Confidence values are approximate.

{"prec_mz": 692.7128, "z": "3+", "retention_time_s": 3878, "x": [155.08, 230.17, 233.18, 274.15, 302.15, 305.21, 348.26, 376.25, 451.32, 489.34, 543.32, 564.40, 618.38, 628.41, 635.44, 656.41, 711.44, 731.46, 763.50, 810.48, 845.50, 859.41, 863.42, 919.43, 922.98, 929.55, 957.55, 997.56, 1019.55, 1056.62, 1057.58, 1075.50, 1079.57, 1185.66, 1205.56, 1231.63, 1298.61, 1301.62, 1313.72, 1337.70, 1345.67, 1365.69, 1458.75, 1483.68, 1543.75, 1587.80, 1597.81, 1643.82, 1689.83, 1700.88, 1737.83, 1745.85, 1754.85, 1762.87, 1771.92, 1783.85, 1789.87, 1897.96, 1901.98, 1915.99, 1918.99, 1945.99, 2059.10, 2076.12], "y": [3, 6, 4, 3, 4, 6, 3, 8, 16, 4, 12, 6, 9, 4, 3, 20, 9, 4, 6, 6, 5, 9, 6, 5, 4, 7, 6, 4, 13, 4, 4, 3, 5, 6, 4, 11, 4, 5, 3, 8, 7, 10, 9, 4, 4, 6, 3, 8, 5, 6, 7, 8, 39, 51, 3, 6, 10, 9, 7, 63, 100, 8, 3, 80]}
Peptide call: [+304.2071]-AIEINPDSAQPYK[+304.2071] plus a sodium ion in place of a proton (+21.982 Da), site not determined
Certainty: 90%
Other possibilities: nothing close
Measured neutral mass: 2075.117 Da
Annotation: 305.21 [cleaved tag], 348.26 [a1], 376.25 [b1], 451.32 [y1], 489.34 [b2], 618.38 [b3], 711.44 [y3], 731.46 [b4], 845.50 [b5], 997.56 [y6], 1079.57 [b7], 1231.63 [y8], 1337.70 [a10], 1345.67 [y9], 1365.69 [b10], 1458.75 [y10], 1587.80 [y11], 1700.88 [y12], 2076.12 [parent]

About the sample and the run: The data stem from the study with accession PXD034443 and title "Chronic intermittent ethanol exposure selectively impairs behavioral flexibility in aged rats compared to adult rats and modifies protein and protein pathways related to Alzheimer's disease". Species: Rattus norvegicus. Recorded for this sample: material: hippocampus; time: aged (70 weeks old at start); tmt mix: ethanol gavage and water gavage rats; fraction: 1. Enzymatic digestion was performed using trypsin. Acquisition instrument: Q Exactive HF.